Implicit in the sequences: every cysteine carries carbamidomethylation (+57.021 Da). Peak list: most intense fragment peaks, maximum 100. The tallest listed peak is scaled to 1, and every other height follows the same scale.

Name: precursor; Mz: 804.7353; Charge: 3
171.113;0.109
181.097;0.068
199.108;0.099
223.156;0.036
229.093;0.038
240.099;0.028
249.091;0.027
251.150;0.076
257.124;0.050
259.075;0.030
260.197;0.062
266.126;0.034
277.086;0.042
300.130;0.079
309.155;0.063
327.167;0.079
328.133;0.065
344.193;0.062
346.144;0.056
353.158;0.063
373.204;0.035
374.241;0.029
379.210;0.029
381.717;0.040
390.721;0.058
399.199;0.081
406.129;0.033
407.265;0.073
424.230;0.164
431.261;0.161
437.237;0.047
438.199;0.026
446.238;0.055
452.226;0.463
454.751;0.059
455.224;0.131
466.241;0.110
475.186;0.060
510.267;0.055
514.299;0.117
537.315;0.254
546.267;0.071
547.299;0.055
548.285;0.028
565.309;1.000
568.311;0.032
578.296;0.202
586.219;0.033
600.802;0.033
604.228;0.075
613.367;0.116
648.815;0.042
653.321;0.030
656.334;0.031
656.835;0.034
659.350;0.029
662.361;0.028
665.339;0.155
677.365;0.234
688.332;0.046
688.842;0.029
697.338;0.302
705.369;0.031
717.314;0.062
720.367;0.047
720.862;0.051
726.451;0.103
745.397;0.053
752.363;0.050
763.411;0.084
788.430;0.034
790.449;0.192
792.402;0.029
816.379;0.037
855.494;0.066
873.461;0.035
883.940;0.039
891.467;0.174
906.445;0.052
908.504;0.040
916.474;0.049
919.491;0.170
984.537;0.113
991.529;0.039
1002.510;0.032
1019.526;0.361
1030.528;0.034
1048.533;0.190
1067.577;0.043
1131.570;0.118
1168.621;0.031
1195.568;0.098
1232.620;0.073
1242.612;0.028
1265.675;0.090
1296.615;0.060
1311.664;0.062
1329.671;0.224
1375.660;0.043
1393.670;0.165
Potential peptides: {"VSQHIPTQQPTM[+15.9949]EELVM[+15.9949]GNIK": "99%"}
Molecular formula: C102H170N28O35S2 | Error: +0.7 ppm | Matched intensity: 83% | Cleavages seen: 16 of 20 | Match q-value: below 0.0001 | Observed mass: 2411.184 Da
Identified fragments: 171.11 [int(PT-CO)] | 181.10 [int(PT-H2O)] | 199.11 [int(PT)] | 223.16 [int(HI-CO)] | 249.09 [int(TM[+15.9949])] | 251.15 [int(HI)] | 257.12 [int(QQ)] | 259.08 [int(M[+15.9949]E-H2O)] | 260.20 [y2] | 266.13 [int(QH)] | 277.09 [int(M[+15.9949]E)] | 309.16 [int(PTQ-H2O)] | 327.17 [int(PTQ)] | 328.13 [int(PTM[+15.9949]-H2O)] | 346.14 [int(PTM[+15.9949])] | 353.16 [int(SQH)] | 373.20 [b7-H2O²⁺] | 374.24 [y3] | 379.21 [int(QHI)] | 406.13 [int(M[+15.9949]EE)] | 424.23 [a4] | 431.26 [y4] | 437.24 [b8-H2O²⁺] | 446.24 [b8²⁺] | 452.23 [b4] | 455.22 [int(PTQQ)] | 466.24 [int(SQHI)] | 475.19 [int(PTM[+15.9949]E)] | 510.27 [b9²⁺] | 514.30 [y5-CH4SO] | 537.32 [a5] | 547.30 [b5-H2O] | 548.29 [b5-NH3] | 565.31 [b5] | 578.30 [y5] | 600.80 [b11-NH3²⁺] | 604.23 [int(PTM[+15.9949]EE)] | 613.37 [y6-CH4SO] | 648.82 [y11²⁺] | 653.32 [int(PTQQPT)] | 662.36 [b6] | 665.34 [y12-CH4SO²⁺] | 677.37 [y6] | 688.33 [y12-H2O²⁺] | 697.34 [y12²⁺] | 717.31 [int(PTM[+15.9949]EEL)] | 726.45 [y7-CH4SO] | 745.40 [b7-H2O] | 752.36 [y13-H2O²⁺] | 763.41 [b7] | 790.45 [y7] | 855.49 [y8-CH4SO] | 873.46 [b8-H2O] | 891.47 [b8] | 919.49 [y8] | 984.54 [y9-CH4SO] | 991.53 [a9] | 1019.53 [b9] | 1030.53 [y9-H2O] | 1048.53 [y9] | 1131.57 [y10-CH4SO] | 1195.57 [y10] | 1232.62 [y11-CH4SO] | 1296.62 [y11] | 1329.67 [y12-CH4SO] | 1375.66 [y12-H2O] | 1393.67 [y12]

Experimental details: Derived from Entamoeba histolytica HM-1:IMSS. Sample details: strain: HM-1:IMSS; material: trophozoites; genotype: HA-EhRacM overexpression; treatment: DSP crosslinking; medium: BIS medium; extract: anti-HA co-immunoprecipitation eluate. enzyme=trypsin. Note that the instrument was Orbitrap Fusion Lumos.